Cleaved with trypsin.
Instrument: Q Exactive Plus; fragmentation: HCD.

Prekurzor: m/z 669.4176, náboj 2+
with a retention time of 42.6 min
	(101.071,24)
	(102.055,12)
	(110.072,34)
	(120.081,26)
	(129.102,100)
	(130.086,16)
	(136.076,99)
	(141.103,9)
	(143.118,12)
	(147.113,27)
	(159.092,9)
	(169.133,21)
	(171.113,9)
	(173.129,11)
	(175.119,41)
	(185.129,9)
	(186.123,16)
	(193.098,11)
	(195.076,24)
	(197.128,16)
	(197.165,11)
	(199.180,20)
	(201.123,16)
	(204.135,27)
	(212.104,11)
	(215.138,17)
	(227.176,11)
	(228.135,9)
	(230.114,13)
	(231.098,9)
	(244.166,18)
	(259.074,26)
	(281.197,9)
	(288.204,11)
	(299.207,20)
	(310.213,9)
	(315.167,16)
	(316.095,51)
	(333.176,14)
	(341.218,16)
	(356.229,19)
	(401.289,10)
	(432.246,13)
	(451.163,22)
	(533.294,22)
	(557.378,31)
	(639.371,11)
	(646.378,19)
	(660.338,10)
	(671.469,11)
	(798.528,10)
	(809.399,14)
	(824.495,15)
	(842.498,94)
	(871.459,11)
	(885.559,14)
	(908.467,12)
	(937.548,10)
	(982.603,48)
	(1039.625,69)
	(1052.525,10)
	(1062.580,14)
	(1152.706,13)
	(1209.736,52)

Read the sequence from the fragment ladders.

In neutral form, the 2+ precursor at m/z 669.4176 has a mass of 1336.821 Da.

The y series is read from the C-terminus and starts from water plus a proton (19.018):
y1 175.119: +156.101 = R
y2 288.204: +113.085 = L/I
y3 401.289: +113.085 = L/I
y? 557.378: +156.089 = tentatively R, or G + V, order unknown
y? 798.528: +241.150 = tentatively L/I + Q, order unknown
y? 885.559: +87.031 = S
y? 982.603: +97.044 = P
y? 1039.625: +57.022 = G
y? 1152.706: +113.081 = L/I
y? 1209.736: +57.030 = G
How far from the last y ion to MH+? 128.09 = K

Reading the b ions from the N-terminus, with a proton (1.007) as the start:
b2 186.123: +185.116 = tentatively G + K, order unknown
b3 299.207: +113.084 = L/I
b4 356.229: +57.022 = G
b? 937.548: +581.319 = a gap, left open
Delta (MH+ - H2O - last b): 382.27 = a gap, left open

Reading, N- to C-terminus: KGLGPS<gap 241.150><gap 156.089>LLR (unresolved stretches are given as masses). Leu and Ile weigh the same, so both are written L.

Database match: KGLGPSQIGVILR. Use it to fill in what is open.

QI weighs 241.143, for the gap of 241.150.
GV weighs 156.090, for the gap of 156.089.
Peptide mass: 1336.819 Da (calculated).

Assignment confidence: 0.99
Peaks accounted for:
175.119  y1+ +R
288.204  y2+ +L
401.289  y3+ +I
557.378  y5+ +GV
798.528  y7+ +QI
885.559  y8+ +S
982.603  y9+ +P
1039.625  y10+ +G
1152.706  y11+ +L
1209.736  y12+ +G
186.123  b2+ +KG
299.207  b3+ +L
356.229  b4+ +G
937.548  b10+
281.197  b3-H2O+
228.135  int GLG
101.071  immonium Q